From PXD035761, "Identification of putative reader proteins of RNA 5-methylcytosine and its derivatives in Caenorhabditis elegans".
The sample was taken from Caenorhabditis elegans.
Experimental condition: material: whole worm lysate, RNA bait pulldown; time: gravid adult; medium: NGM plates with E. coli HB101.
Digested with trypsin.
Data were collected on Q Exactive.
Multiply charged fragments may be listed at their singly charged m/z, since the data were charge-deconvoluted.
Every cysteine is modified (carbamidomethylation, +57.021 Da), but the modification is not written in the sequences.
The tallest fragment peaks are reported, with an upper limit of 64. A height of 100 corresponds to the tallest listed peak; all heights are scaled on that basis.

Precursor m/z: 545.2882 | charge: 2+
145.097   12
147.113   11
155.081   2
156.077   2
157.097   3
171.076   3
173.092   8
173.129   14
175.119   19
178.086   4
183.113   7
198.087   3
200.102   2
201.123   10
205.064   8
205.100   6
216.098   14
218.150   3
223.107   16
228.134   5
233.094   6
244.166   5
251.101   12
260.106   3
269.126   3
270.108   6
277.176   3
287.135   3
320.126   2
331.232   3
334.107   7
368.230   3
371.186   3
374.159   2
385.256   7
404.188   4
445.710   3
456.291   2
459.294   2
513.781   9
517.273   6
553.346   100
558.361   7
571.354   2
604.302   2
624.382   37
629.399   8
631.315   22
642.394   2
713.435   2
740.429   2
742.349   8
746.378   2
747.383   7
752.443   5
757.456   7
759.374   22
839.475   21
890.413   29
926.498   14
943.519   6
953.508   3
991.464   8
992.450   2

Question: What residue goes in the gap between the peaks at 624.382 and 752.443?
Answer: Gap 128.061: glutamine (Q), residue mass 128.059.

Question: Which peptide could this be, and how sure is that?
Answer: YSSQAPAPLR
Posterior probability: 99%
Runners-up: nothing close

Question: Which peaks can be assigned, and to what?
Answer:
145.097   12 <?>
147.113   11 <?>
155.081   2 <?>
156.077   2 <?>
157.097   3 <?>
171.076   3 <?>
173.092   8 <?>
173.129   14 <?>
175.119   19 <y1>
178.086   4 <?>
183.113   7 <?>
198.087   3 <int SQ-H2O>
200.102   2 <int QA>
201.123   10 <?>
205.064   8 <?>
205.100   6 <?>
216.098   14 <int SQ>
218.150   3 <?>
223.107   16 <a2>
228.134   5 <?>
233.094   6 <b2-H2O>
244.166   5 <?>
251.101   12 <b2>
260.106   3 <?>
269.126   3 <int SQA-H2O>
270.108   6 <?>
277.176   3 <y5(2+)>
287.135   3 <int SQA>
320.126   2 <b3-H2O>
331.232   3 <?>
334.107   7 <?>
368.230   3 <y3-NH3>
371.186   3 <?>
374.159   2 <?>
385.256   7 <y3>
404.188   4 <?>
445.710   3 <?>
456.291   2 <y4>
459.294   2 <?>
513.781   9 <?>
517.273   6 <?>
553.346   100 <y5>
558.361   7 <?>
571.354   2 <?>
604.302   2 <?>
624.382   37 <y6>
629.399   8 <?>
631.315   22 <?>
642.394   2 <?>
713.435   2 <?>
740.429   2 <?>
742.349   8 <?>
746.378   2 <?>
747.383   7 <?>
752.443   5 <y7>
757.456   7 <?>
759.374   22 <?>
839.475   21 <y8>
890.413   29 <?>
926.498   14 <y9>
943.519   6 <?>
953.508   3 <?>
991.464   8 <?>
992.450   2 <?>